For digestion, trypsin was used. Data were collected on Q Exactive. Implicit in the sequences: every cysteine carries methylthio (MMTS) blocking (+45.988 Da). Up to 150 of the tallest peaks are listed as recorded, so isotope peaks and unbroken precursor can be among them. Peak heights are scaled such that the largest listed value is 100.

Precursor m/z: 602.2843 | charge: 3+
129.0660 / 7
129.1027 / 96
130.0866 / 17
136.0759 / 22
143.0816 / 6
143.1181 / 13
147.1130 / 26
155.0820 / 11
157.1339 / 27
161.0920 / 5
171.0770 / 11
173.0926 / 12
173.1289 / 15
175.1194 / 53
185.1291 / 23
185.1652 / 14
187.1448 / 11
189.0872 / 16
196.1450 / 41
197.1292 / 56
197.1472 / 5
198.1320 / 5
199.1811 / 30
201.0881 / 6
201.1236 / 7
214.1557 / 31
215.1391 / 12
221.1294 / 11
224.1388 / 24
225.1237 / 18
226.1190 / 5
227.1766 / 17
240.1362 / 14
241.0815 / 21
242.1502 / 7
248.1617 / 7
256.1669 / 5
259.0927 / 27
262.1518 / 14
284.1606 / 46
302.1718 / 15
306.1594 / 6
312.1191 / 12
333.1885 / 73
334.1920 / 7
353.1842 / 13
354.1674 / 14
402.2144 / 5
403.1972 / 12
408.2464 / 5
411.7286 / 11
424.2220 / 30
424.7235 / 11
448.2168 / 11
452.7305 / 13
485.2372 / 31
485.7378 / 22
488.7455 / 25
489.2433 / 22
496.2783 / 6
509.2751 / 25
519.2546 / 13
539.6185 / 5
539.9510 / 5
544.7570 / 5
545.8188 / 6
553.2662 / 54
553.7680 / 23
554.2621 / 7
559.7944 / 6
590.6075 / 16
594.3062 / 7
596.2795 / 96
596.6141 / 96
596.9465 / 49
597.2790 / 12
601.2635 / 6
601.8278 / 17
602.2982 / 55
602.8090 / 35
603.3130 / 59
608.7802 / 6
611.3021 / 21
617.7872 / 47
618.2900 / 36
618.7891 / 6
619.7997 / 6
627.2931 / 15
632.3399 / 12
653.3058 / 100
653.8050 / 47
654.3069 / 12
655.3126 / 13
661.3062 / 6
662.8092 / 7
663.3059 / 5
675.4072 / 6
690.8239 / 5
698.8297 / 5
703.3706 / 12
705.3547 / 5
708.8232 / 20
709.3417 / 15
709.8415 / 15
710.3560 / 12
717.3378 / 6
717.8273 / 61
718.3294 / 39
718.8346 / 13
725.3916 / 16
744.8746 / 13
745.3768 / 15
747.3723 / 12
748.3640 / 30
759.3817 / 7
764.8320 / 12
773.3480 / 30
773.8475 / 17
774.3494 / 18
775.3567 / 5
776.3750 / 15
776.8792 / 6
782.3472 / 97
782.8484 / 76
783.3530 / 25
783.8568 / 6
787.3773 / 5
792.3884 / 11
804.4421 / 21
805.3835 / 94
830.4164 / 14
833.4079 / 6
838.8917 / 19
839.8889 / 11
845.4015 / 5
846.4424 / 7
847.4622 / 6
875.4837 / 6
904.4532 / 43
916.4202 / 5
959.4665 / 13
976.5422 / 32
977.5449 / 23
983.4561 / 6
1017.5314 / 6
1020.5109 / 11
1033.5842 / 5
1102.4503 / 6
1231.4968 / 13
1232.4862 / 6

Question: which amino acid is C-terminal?
Arginine, i.e. R.

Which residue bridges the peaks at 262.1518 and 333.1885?
The spacing of 71.0367 matches alanine (A), whose residue mass is 71.0371.

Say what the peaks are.
175.1194 (y1 +R) | 262.1518 (y2 +S) | 333.1885 (y3 +A) | 448.2168 (y4 +N[Deamidated]) | 519.2546 (y5 +A) | 424.2220 (y8 2+ +ATR) | 488.7455 (y9 2+ +E) | 553.2662 (y10 2+ +E) | 617.7872 (y11 2+ +E) | 653.3058 (y12 2+ +A) | 717.8273 (y13 2+ +E) | 782.3472 (y14 2+ +E) | 838.8917 (y15 2+ +L) | 242.1502 (b2 +QL) | 759.3817 (y7-NH3) | 830.4164 (y8-NH3) | 544.7570 (y10-NH3 2+) | 608.7802 (y11-H2O 2+) | 708.8232 (y13-H2O 2+) | 773.3480 (y14-H2O 2+) | 224.1388 (b2-H2O) | 225.1237 (b2-NH3) | 353.1842 (b3-H2O) | 354.1674 (b3-NH3) | 214.1557 (a2) | 596.2795 (precursor-H2O 3+) | 155.0820 (internal AT-H2O) | 173.0926 (internal AT) | 201.0881 (internal EA) | 241.0815 (internal EE-H2O) | 259.0927 (internal EE) | 334.1920 (y3 iso1) | 424.7235 (y8 2+ iso1) | 489.2433 (y9 2+ iso1) | 553.7680 (y10 2+ iso1) | 596.6141 (precursor-H2O 3+ iso1) | 596.9465 (precursor-H2O 3+ iso2) | 597.2790 (precursor-H2O 3+ iso3) | 618.2900 (y11 2+ iso1) | 618.7891 (y11 2+ iso2) | 653.8050 (y12 2+ iso1) | 654.3069 (y12 2+ iso2) | 718.3294 (y13 2+ iso1) | 718.8346 (y13 2+ iso2) | 773.8475 (y14-H2O 2+ iso1) | 774.3494 (y14-H2O 2+ iso2) | 782.8484 (y14 2+ iso1) | 783.3530 (y14 2+ iso2) | 783.8568 (y14 2+ iso3)

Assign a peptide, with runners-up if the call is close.
1. QLEEAEEEATRAN[Deamidated]ASR, 99%

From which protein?
Myosin-10 (Myh10, Q61879), residues 1885 to 1900.

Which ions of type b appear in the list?
b2.

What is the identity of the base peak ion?
You are looking at y12 2+ at m/z 653.3058, which corresponds to the last 12 residues (AEEEATRANASR), charge 2+.

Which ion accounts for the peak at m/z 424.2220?
The ion y8 2+ accounts for m/z 424.2220: the last 8 residues (ATRANASR), charge 2+.